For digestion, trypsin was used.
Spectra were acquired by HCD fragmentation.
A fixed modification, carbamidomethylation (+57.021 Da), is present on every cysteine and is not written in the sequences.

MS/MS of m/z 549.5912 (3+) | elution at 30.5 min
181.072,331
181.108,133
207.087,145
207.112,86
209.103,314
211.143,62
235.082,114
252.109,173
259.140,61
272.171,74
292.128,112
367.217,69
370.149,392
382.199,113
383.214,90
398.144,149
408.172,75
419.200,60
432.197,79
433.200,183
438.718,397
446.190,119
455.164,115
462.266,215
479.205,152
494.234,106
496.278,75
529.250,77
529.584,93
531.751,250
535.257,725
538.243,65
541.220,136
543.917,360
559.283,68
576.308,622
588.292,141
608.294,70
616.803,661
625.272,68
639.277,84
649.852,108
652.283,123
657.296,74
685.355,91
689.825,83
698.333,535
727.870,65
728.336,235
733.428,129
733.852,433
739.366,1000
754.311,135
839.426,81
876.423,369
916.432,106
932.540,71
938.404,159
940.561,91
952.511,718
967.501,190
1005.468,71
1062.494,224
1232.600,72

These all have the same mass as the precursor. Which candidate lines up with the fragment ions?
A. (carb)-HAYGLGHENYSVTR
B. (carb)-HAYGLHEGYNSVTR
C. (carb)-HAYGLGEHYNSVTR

Candidate C, (carb)-HAYGLGEHYNSVTR. b and y ions matched in the spectrum: 12 for A, 12 for B and 15 for C.

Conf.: secure, 99%
Peak annotations:
b1+	181.072
b2+	252.109
y2-NH3+	259.140
internal AYG	292.128
y7++	438.718
y4+	462.266
y8-H2O++	494.234
y9++	531.751
p-NH3+++	543.917
y5-NH3+	559.283
y5+	576.308
y10++	588.292
y11-NH3++	608.294
y11++	616.803
y12-NH3++	689.825
y12++	698.333
y13++	733.852
y6+	739.366
y7+	876.423
y8+	1005.468
y9+	1062.494
y11+	1232.600